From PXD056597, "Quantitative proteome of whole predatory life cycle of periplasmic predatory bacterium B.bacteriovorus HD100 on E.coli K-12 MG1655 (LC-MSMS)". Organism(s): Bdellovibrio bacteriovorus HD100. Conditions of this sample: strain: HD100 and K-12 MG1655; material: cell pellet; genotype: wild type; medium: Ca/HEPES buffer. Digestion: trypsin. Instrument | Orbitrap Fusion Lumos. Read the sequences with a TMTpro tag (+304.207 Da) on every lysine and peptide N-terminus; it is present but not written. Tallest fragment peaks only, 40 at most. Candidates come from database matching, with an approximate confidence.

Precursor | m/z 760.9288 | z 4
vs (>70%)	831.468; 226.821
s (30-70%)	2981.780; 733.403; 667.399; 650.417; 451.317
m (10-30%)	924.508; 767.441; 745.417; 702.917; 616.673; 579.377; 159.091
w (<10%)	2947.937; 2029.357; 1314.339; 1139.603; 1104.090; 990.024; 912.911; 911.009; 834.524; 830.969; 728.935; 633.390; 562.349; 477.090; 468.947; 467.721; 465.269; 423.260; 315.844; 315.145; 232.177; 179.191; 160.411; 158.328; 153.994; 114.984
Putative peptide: EIADPAKAEQWMLDALAQK
Conf.: toss-up, 50%
Also possible: EIADPAKAEQWMIDALAQK - toss-up, 50%
I/L variants: identical fragment masses.
Measured neutral mass: 3039.686 Da
Fragment annotation, assuming the first: 159.091 is immonium W, 315.145 is internal-QW, 451.317 is y1, 562.349 is y2-NH3, 579.377 is y2, 633.390 is y3-NH3, 650.417 is y3, 667.399 is b7^2, 702.917 is b8^2, 733.403 is b4, 745.417 is y10-H2O^2, 767.441 is b9^2, 831.468 is b10^2, 834.524 is y5, 924.508 is b11^2, 990.024 is b12^2, 1104.090 is b14^2, 1139.603 is b15^2